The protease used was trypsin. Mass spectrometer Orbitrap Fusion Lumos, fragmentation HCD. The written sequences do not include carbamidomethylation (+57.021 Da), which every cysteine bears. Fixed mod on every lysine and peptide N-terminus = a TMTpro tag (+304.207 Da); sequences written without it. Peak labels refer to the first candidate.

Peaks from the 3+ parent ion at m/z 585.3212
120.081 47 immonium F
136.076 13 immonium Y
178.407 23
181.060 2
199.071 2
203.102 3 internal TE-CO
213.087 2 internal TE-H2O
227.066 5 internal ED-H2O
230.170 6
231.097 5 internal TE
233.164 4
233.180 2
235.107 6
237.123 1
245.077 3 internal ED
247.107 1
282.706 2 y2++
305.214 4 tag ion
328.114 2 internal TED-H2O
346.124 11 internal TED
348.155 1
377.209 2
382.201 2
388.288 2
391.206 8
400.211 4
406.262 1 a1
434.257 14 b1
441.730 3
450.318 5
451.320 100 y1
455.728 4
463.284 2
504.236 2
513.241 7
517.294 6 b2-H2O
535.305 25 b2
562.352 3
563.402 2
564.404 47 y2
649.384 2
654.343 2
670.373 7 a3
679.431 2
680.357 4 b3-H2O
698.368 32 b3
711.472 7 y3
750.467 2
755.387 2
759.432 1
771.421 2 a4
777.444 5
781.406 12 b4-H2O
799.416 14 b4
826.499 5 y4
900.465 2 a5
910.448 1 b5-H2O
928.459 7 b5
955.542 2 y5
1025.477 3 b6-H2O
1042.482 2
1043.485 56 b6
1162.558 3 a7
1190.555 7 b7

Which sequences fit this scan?
ETYTEDFIK [99%]
Probably mixed in: ASVSQVEADLK, 3+, precursor 585.68. Ions: 463.284 = b2, 562.352 = b3, 649.384 = b4, 679.431 = y3, 750.467 = y4, 777.444 = b5